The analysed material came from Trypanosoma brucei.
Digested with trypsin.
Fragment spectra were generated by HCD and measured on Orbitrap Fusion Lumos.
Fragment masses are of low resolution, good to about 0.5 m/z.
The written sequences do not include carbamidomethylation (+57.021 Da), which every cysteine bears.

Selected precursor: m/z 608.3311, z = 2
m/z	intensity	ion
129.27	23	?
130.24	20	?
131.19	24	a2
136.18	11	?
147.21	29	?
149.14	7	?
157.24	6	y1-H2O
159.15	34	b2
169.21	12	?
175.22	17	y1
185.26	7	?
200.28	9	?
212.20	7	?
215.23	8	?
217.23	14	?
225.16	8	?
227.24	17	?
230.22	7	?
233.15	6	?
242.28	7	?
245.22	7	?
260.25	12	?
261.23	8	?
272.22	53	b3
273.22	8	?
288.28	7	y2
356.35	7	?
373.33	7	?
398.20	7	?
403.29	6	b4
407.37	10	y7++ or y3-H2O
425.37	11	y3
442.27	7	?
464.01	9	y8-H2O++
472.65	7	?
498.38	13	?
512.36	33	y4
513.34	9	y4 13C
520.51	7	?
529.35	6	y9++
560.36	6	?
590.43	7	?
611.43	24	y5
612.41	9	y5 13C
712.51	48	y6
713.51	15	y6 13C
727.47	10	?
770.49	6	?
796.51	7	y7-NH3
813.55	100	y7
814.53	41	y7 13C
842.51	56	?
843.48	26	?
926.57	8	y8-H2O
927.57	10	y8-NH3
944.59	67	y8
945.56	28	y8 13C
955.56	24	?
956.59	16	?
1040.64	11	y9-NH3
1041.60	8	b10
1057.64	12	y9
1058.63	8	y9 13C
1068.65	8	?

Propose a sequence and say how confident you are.
SALMTTVSHLR, confident

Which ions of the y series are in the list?
y1, y2, y3, y4, y5, y6, y7, y8 and y9.